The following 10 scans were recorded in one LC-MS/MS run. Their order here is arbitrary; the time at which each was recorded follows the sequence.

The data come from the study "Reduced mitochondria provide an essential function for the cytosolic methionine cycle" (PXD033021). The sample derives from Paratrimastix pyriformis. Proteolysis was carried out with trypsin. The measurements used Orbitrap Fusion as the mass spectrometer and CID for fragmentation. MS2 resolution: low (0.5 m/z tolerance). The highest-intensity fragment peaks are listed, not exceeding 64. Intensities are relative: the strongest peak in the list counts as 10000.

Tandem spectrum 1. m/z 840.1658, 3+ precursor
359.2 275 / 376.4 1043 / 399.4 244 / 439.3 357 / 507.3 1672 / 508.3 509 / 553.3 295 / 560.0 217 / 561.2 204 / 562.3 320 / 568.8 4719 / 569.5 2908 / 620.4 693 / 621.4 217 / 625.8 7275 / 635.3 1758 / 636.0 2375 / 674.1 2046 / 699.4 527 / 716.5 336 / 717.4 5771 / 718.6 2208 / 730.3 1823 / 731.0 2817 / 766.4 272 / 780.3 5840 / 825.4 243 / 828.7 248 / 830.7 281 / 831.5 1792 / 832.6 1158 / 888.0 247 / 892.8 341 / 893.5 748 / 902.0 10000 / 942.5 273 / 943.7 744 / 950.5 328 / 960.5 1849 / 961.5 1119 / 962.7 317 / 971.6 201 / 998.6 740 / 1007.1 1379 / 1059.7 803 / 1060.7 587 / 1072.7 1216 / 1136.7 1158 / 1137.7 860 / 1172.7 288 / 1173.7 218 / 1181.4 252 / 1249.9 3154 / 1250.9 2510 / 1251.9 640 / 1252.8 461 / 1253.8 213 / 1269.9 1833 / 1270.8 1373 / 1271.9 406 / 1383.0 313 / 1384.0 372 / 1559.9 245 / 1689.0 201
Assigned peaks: 376.4 is y1+ +K[+229.1629], 507.3 is y2+ +M, 620.4 is y3+ +L, 717.4 is y4+ +P, 831.5 is y5+ +N, 960.5 is y6+ +E, 1059.7 is y7+ +V, 1172.7 is y8+ +L, 1269.9 is y9+ +P, 635.3 is y9++, 1383.0 is y10+ +I, 439.3 is b6++, 1136.7 is b9+ +SGD, 568.8 is b9++, 1249.9 is b10+ +I, 625.8 is b10++, 674.1 is b11++ +P, 730.3 is b12++ +L, 780.3 is b13++ +V, 902.0 is b15++ +EN, 1007.1 is b17++ +PL, 699.4 is y4-H2O+, 942.5 is y6-H2O+, 560.0 is b9-H2O++, 508.3 is y2+ isotope, 621.4 is y3+ isotope, 832.6 is y5+ isotope, 961.5 is y6+ isotope, 1060.7 is y7+ isotope, 1137.7 is b9+ isotope, 1173.7 is y8+ isotope, 1250.9 is b10+ isotope, 1270.8 is y9+ isotope
Match: [+229.1629]-VRPVPVSGDIPLVENPLMK[+229.1629], probability 99%
Retention time: 126.5 min

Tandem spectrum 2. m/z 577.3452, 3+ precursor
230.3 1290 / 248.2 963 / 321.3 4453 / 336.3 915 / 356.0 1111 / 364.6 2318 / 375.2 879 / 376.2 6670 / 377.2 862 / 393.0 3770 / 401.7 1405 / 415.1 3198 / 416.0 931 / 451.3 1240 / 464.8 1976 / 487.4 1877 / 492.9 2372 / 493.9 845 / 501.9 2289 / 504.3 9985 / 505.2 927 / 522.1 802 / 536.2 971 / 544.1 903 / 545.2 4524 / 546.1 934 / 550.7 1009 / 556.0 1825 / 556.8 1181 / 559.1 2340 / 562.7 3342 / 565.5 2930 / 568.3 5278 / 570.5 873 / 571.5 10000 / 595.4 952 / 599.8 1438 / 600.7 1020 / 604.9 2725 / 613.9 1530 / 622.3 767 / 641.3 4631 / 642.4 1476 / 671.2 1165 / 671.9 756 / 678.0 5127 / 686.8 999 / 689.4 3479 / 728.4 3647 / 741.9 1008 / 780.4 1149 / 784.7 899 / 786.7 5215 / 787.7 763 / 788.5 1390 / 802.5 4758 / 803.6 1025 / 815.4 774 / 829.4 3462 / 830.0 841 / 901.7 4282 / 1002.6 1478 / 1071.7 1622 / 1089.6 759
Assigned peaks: 376.2 is y1+ +K[+229.1629], 504.3 is y2+ +Q, 641.3 is y3+ +H, 321.3 is y3++, 728.4 is y4+ +S, 829.4 is y5+ +T, 415.1 is y5++, 464.8 is y6++ +V, 689.4 is b5+, 802.5 is b6+ +L, 401.7 is b6++, 451.3 is b7++ +V, 1002.6 is b8+ +T, 501.9 is b8++, 1089.6 is b9+ +S, 545.2 is b9++, 613.9 is b10++ +H, 678.0 is b11++ +Q, 393.0 is b6-H2O++, 492.9 is b8-H2O++, 604.9 is b10-H2O++, 571.5 is parent-H2O+++, 377.2 is y1+ isotope, 505.2 is y2+ isotope, 642.4 is y3+ isotope, 803.6 is b6+ isotope
Match: [+229.1629]-TVASTLVTSHQK[+229.1629], probability 99%
Retention time: 64.0 min

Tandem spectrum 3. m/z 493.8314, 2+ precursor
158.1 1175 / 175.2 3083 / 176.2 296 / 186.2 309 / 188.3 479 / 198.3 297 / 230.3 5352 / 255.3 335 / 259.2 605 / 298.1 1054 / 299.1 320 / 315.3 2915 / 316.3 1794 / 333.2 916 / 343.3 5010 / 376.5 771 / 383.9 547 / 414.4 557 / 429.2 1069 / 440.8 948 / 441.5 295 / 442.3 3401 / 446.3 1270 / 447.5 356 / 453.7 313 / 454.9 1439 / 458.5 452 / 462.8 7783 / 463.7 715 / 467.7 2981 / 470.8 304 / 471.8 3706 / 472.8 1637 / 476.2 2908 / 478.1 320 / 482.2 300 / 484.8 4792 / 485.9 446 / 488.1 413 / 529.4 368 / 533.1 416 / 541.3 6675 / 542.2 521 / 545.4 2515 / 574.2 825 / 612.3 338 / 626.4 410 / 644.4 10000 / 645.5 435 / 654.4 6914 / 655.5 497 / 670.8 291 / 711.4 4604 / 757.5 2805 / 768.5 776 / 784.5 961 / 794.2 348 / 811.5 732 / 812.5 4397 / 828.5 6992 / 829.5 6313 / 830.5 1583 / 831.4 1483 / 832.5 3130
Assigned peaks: 175.2 is y1+ +R, 333.2 is y3+ +GT, 446.3 is y4+ +L, 545.4 is y5+ +V, 644.4 is y6+ +V, 343.3 is b1+ +[+229.1629]-I, 442.3 is b2+ +V, 541.3 is b3+ +V, 654.4 is b4+ +L, 711.4 is b5+ +G, 812.5 is b6+ +T, 158.1 is y1-NH3+, 259.2 is y2-NH3+, 429.2 is y4-NH3+, 315.3 is a1+, 414.4 is a2+, 484.8 is parent-H2O++, 542.2 is b3+ isotope, 645.5 is y6+ isotope, 655.5 is b4+ isotope
Match: [+229.1629]-IVVLGTR, probability 99%
Retention time: 85.4 min

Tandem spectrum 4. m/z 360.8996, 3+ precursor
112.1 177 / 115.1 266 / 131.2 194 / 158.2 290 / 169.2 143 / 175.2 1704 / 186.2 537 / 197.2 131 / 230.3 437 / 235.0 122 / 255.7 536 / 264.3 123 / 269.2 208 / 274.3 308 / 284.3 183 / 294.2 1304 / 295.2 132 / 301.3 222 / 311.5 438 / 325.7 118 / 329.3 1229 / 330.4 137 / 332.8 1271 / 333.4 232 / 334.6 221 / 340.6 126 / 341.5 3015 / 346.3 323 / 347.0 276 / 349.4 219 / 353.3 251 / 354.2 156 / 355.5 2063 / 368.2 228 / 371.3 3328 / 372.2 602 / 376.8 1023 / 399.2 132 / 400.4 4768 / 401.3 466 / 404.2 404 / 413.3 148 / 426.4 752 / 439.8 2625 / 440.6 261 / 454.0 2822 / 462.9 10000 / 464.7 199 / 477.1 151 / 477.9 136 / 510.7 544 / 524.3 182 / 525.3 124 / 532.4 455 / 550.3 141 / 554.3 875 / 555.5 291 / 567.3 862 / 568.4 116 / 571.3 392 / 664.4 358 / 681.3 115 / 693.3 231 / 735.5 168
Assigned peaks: 175.2 is y1+ +R, 274.3 is y2+ +V, 371.3 is y3+ +P, 186.2 is y3++, 341.5 is y6++ +PGR, 376.8 is y7++ +A, 329.3 is b1+ +[+229.1629]-V, 400.4 is b2+ +A, 554.3 is b4+ +PG, 454.0 is b7++ +RPV, 158.2 is y1-NH3+, 353.3 is y3-H2O+, 567.3 is y5-NH3+, 301.3 is a1+, 401.3 is b2+ isotope, 568.4 is y5-NH3+ isotope
Match: [+229.1629]-VAPGRPVR, probability 99%
Retention time: 35.7 min

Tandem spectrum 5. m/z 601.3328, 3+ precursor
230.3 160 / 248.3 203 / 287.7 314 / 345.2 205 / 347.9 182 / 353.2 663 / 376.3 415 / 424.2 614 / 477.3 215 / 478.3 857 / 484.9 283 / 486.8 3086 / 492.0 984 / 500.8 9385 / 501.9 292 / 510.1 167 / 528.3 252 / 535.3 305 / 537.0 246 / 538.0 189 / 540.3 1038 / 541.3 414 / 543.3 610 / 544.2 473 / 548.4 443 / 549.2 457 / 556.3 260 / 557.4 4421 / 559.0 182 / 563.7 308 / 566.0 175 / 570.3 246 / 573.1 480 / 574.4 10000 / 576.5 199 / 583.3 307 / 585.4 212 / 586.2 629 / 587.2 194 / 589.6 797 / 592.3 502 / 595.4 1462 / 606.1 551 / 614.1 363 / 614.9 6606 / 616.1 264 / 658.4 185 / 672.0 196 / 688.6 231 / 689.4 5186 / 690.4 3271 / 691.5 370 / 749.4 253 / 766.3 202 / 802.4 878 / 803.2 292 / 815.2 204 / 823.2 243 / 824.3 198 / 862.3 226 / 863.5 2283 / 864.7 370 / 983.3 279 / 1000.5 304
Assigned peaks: 376.3 is y1+ +K[+229.1629], 477.3 is y2+ +T, 574.4 is y3+ +P, 689.4 is y4+ +D, 802.4 is y5+ +I, 749.4 is b4+, 863.5 is b5+ +N, 1000.5 is b6+ +H, 500.8 is b6++, 557.4 is b7++ +I, 614.9 is b8++ +D, 492.0 is b6-H2O++, 595.4 is parent-H2O+++, 803.2 is y5+ isotope
Match: [+229.1629]-NLEYNHIDPTK[+229.1629], probability 99%
Retention time: 73.2 min

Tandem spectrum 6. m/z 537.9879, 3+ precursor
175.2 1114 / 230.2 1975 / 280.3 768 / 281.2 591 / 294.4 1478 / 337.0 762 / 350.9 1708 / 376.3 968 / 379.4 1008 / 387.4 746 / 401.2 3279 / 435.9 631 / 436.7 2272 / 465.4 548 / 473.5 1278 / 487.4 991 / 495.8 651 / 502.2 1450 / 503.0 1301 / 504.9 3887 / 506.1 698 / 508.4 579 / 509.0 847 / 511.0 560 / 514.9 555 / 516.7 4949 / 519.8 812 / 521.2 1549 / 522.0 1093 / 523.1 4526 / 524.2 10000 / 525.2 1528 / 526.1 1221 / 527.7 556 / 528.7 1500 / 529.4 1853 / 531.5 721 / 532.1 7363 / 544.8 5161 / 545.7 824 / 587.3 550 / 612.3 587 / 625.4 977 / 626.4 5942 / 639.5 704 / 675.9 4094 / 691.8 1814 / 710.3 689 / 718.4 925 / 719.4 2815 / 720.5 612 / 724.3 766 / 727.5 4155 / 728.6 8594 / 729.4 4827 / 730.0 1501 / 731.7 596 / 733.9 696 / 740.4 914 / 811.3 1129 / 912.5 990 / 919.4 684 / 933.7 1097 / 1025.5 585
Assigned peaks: 175.2 is y1+ +R, 524.2 is y4+ +YVS, 639.5 is y5+ +D, 740.4 is y6+ +T, 811.3 is y7+ +A, 912.5 is y8+ +T, 1025.5 is y9+ +L, 587.3 is b1+ +[+229.1629]-K[+229.1629], 294.4 is b1++, 350.9 is b2++ +L, 401.2 is b3++ +T, 436.7 is b4++ +A, 487.4 is b5++ +T, 544.8 is b6++ +D, 626.4 is b7++ +Y, 675.9 is b8++ +V, 719.4 is b9++ +S, 532.1 is parent-H2O+++, 525.2 is y4+ isotope
Match: [+229.1629]-K[+229.1629]LTATDYVSR, probability 99%
Retention time: 66.2 min

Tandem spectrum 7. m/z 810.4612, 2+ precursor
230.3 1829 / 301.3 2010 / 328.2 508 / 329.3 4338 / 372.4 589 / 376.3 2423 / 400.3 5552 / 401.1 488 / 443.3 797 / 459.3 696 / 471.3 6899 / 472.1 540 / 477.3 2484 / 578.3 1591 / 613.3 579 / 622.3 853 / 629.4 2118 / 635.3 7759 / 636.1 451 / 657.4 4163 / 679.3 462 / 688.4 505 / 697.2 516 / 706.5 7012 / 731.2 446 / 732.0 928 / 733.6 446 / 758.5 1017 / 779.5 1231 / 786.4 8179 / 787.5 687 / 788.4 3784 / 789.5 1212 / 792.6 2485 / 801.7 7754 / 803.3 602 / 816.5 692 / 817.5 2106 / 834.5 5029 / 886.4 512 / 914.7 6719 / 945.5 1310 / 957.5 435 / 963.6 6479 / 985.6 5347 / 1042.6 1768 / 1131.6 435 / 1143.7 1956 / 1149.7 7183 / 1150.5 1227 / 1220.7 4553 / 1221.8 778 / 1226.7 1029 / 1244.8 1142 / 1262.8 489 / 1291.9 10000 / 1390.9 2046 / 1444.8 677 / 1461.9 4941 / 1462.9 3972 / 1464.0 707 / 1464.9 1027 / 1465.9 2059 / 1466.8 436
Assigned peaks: 376.3 is y1+ +K[+229.1629], 477.3 is y2+ +T, 578.3 is y3+ +T, 635.3 is y4+ +G, 706.5 is y5+ +A, 834.5 is y6+ +Q, 963.6 is y7+ +E, 1149.7 is y8+ +W, 1220.7 is y9+ +A, 1291.9 is y10+ +A, 329.3 is b1+ +[+229.1629]-V, 400.3 is b2+ +A, 471.3 is b3+ +A, 657.4 is b4+ +W, 786.4 is b5+ +E, 914.7 is b6+ +Q, 985.6 is b7+ +A, 1042.6 is b8+ +G, 1143.7 is b9+ +T, 1244.8 is b10+ +T, 459.3 is y2-H2O+, 688.4 is y5-H2O+, 816.5 is y6-H2O+, 817.5 is y6-NH3+, 945.5 is y7-H2O+, 1131.6 is y8-H2O+, 1226.7 is b10-H2O+, 301.3 is a1+, 372.4 is a2+, 443.3 is a3+, 629.4 is a4+, 758.5 is a5+, 886.4 is a6+, 957.5 is a7+, 801.7 is parent-H2O++, 401.1 is b2+ isotope, 472.1 is b3+ isotope, 787.5 is b5+ isotope, 1221.8 is y9+ isotope
Match: [+229.1629]-VAAWEQAGTTK[+229.1629], probability 99%
Retention time: 84.3 min

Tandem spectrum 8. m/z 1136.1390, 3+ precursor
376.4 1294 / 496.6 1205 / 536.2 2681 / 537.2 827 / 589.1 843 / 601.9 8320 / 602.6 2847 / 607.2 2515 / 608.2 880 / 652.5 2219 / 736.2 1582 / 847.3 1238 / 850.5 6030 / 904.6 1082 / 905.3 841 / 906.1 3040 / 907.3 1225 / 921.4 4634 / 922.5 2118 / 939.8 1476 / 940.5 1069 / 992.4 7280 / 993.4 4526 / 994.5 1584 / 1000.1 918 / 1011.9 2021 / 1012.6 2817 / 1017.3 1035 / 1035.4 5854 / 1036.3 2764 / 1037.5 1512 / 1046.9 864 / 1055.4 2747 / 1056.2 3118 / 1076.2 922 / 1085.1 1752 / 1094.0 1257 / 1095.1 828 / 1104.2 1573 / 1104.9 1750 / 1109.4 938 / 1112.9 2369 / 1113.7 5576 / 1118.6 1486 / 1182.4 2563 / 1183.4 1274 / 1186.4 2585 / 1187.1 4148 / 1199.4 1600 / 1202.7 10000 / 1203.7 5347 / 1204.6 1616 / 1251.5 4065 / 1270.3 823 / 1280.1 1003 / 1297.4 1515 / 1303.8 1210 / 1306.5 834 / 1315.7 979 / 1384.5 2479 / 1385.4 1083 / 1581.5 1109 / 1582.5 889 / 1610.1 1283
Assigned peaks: 376.4 is y1+ +K[+229.1629], 536.2 is y2+ +C[+57.0215], 607.2 is y3+ +A, 736.2 is y4+ +E, 850.5 is y5+ +N, 921.4 is y6+ +A, 992.4 is y7+ +A, 1202.7 is y9+ +PI, 601.9 is y9++, 1303.8 is y10+ +T, 652.5 is y10++, 847.3 is y14++, 904.6 is y15++ +D, 1011.9 is y18++ +GSA, 1055.4 is y19++ +S, 1112.9 is y20++ +D, 1186.4 is y21++ +F, 1251.5 is y22++ +E, 906.1 is b7+, 1035.4 is b8+ +E, 1182.4 is b9+ +F, 1297.4 is b10+ +D, 1384.5 is b11+ +S, 1104.2 is y20-H2O++, 1017.3 is b8-H2O+, 1581.5 is b14-H2O+, 1094.0 is b20-H2O++, 537.2 is y2+ isotope, 608.2 is y3+ isotope, 907.3 is b7+ isotope, 922.5 is y6+ isotope, 993.4 is y7+ isotope, 1036.3 is b8+ isotope, 1183.4 is b9+ isotope, 1203.7 is y9+ isotope, 1385.4 is b11+ isotope, 1582.5 is b14-H2O+ isotope
Match: [+42.0106]-M[+15.9949]EDDDNQEFDSGSADSSNTTPIAANEAC[+57.0215]K[+229.1629], probability 99%
Retention time: 101.7 min

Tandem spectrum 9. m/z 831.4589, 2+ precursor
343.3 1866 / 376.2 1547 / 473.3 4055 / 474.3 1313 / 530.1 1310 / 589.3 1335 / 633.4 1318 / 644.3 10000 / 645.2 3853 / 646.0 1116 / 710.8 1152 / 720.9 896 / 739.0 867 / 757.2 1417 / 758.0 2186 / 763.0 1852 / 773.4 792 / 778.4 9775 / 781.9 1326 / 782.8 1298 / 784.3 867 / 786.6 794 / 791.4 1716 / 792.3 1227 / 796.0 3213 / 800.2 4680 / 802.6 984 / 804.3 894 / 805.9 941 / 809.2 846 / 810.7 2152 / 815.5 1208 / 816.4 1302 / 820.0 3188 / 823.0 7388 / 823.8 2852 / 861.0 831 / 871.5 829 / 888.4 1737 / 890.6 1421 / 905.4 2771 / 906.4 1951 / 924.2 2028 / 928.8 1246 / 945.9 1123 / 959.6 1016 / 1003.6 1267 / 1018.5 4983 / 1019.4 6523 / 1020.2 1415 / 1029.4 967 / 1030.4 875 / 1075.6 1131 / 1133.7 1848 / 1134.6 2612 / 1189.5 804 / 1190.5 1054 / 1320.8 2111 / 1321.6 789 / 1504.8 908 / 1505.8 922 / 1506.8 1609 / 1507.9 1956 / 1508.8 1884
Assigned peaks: 376.2 is y1+ +K[+229.1629], 473.3 is y2+ +P, 633.4 is y3+ +C[+57.0215], 791.4 is y5+ +GT, 905.4 is y6+ +N, 1018.5 is y7+ +I, 1133.7 is y8+ +D, 343.3 is b1+ +[+229.1629]-L, 644.3 is b3+ +WD, 871.5 is b5+ +IN, 1029.4 is b7+ +GT, 1189.5 is b8+ +C[+57.0215], 773.4 is y5-H2O+, 888.4 is y6-NH3+, 474.3 is y2+ isotope, 645.2 is b3+ isotope, 906.4 is y6+ isotope
Match: [+229.1629]-LWDINGTC[+57.0215]PK[+229.1629], probability 99%
Retention time: 106.9 min

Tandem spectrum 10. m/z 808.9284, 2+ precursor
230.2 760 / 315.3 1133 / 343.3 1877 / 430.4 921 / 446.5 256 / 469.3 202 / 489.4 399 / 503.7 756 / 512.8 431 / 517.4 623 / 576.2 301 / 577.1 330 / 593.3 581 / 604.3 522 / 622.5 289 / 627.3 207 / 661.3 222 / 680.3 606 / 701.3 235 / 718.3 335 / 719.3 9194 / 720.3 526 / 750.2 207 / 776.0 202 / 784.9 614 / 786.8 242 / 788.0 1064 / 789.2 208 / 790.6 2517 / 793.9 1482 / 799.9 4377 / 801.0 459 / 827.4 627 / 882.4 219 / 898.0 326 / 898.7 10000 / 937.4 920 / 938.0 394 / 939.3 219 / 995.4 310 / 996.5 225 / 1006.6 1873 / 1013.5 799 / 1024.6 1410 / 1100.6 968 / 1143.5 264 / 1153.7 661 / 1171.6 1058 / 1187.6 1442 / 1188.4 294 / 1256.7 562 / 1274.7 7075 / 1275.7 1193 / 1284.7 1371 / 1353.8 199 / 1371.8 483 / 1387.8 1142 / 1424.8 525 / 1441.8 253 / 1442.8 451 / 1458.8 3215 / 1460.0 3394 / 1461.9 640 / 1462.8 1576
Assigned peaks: 593.3 is y5+, 680.3 is y6+ +S, 827.4 is y7+ +F, 898.7 is y8+ +A, 1013.5 is y9+ +D, 1100.6 is y10+ +S, 1187.6 is y11+ +S, 1274.7 is y12+ +S, 343.3 is b1+ +[+229.1629]-I, 430.4 is b2+ +S, 517.4 is b3+ +S, 604.3 is b4+ +S, 719.3 is b5+ +D, 790.6 is b6+ +A, 937.4 is b7+ +F, 1024.6 is b8+ +S, 1171.6 is b9+ +F, 1284.7 is b10+ +L, 1371.8 is b11+ +S, 1442.8 is b12+ +A, 701.3 is b5-H2O+, 1006.6 is b8-H2O+, 1153.7 is b9-H2O+, 1353.8 is b11-H2O+, 1424.8 is b12-H2O+, 489.4 is a3+, 315.3 is a1+ or y3-H2O+, 799.9 is parent-H2O++, 720.3 is b5+ isotope, 1275.7 is y12+ isotope
Match: [+229.1629]-ISSSDAFSFLSAR, probability 99%
Retention time: 125.8 min